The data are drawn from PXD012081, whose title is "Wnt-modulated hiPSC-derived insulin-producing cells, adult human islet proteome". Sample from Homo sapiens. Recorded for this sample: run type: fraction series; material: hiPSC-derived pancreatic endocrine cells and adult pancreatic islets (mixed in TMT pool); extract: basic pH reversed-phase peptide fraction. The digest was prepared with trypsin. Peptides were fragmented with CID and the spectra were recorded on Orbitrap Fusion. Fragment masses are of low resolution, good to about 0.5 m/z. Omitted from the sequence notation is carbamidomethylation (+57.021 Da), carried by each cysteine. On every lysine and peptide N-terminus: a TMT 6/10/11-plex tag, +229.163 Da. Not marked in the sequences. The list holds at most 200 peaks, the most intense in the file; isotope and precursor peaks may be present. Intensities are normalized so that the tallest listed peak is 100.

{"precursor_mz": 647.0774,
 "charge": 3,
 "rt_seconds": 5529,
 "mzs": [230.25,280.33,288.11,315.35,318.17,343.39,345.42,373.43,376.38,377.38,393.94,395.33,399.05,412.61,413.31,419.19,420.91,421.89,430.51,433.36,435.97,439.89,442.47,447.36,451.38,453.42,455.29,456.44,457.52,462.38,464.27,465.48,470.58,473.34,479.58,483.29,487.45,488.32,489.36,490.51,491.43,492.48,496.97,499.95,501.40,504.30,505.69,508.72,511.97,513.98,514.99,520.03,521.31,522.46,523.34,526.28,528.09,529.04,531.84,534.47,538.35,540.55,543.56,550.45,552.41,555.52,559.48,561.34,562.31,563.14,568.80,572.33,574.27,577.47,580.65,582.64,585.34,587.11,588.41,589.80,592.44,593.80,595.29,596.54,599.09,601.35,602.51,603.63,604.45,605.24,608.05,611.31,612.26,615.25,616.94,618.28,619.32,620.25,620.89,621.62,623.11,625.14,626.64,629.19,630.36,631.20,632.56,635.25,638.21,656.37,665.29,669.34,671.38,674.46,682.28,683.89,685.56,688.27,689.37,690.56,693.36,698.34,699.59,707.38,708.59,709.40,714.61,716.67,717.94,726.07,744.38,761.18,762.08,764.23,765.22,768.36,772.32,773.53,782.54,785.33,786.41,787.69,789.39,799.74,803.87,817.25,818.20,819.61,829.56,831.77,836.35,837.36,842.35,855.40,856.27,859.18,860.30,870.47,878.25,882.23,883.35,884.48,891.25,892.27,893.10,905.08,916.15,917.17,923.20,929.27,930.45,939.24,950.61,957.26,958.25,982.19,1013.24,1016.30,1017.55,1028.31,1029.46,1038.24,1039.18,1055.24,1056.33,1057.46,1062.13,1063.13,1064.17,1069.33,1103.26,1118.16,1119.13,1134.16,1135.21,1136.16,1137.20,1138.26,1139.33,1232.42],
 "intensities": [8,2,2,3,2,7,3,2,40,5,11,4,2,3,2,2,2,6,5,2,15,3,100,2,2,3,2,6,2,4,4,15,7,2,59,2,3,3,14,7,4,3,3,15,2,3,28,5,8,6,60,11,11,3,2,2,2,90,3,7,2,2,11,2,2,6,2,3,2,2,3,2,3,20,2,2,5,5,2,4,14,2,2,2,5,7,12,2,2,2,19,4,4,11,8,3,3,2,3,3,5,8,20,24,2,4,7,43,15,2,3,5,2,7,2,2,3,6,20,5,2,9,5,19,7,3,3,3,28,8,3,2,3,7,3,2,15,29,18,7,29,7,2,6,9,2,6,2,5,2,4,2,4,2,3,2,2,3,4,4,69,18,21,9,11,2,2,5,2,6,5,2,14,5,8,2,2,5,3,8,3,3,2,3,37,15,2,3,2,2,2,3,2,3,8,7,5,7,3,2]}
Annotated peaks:
y1	376.38
y2	489.36
y3	602.51
y4	689.37
y5	786.41
y5(2+)	393.94
y6	883.35
y6(2+)	442.47
b4	870.47
b4(2+)	435.97
b5(2+)	479.58
b6	1056.33
b6(2+)	529.04
b7(2+)	577.47
b10(2+)	726.07
b11(2+)	782.54
b8-H2O(2+)	616.94
b11-H2O(2+)	773.53
y1+i	377.38
y3+i	603.63
y4+i	690.56
y6+i	884.48
b6+i	1057.46
Best candidate: KGPESVPPSLLK, probability 99%
Theoretical neutral mass: 1938.2122 Da
Error: -1.0 ppm
Explained intensity: 39%
Bonds covered: 8 of 11
Protein: Focadhesin (FOCAD, Q5VW36)
Position in protein: 1377-1388
Precursor neutral mass: 1938.210 Da